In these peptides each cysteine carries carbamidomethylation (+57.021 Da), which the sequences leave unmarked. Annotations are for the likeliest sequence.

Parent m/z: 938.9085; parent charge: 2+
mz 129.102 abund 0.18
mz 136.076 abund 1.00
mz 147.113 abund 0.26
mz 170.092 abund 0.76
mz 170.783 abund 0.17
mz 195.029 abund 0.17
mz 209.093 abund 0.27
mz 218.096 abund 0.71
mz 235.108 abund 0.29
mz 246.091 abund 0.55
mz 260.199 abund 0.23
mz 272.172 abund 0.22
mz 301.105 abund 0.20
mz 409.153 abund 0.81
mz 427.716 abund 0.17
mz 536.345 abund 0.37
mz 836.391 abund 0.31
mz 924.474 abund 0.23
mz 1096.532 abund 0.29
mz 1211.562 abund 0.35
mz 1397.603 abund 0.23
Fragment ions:
- y1 +K, 147.113
- y2 +L, 260.199
- y4 +LY, 536.345
- y7 +CEV, 924.474
- y9 +GN[+0.9840], 1096.532
- y10 +D, 1211.562
- y12 +AD, 1397.603
- b2 +NM, 246.091
- b3 +Y, 409.153
- y1-H2O, 129.102
- a2, 218.096
- int(YA), 235.108
- imm Y, 136.076
Putative peptide: NMYAADDGN[+0.9840]CEVLYLK [95%]
Precursor error: +0.3 ppm | Matched intensity: 71% | Bond coverage: 9 of 15 | Measured neutral mass: 1875.802 Da | Order taken from the database: N1-M2, A5-D6, G8-N9, C10-V12, L13-Y14

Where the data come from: The protein sample was treated with trypsin for digestion. For these measurements the instrument was Q Exactive and fragmentation was done by HCD.